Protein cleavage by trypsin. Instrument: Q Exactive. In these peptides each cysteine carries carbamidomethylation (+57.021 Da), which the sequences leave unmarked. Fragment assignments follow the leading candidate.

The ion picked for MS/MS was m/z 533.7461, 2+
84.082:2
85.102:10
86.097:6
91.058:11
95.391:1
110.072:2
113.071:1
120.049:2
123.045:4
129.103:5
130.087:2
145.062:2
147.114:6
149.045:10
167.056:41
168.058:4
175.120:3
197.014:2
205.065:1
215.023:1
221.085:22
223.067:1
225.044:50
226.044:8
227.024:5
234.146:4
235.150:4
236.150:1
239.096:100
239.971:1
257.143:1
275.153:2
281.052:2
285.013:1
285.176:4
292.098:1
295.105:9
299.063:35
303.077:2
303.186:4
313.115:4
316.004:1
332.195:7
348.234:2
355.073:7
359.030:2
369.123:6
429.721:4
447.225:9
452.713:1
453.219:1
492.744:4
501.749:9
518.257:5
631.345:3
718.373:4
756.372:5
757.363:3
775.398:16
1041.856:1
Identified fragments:
147.114,y1
332.195,y3
447.225,y4
518.257,y5
631.345,y6
718.373,y7
775.398,y8
145.062,b2
292.098,b3
129.103,y1-H2O
130.087,y1-NH3
452.713,y9-H2O(2+)
501.749,precursor-CH4SO(2+)
84.082,imm(K-NH3)
86.097,imm(L/I)
453.219,y9-H2O(2+) iso1
Peptide: SGM(+15.99)GSLADGQK - probable
Mods: oxidation on M3 | Chemical formula: C41H71N13O18S | Monoisotopic mass: 1065.4761 Da | Precursor mass error: +1.5 ppm | Share of listed intensity explained: 17% | Backbone bonds with an ion: 8 of 10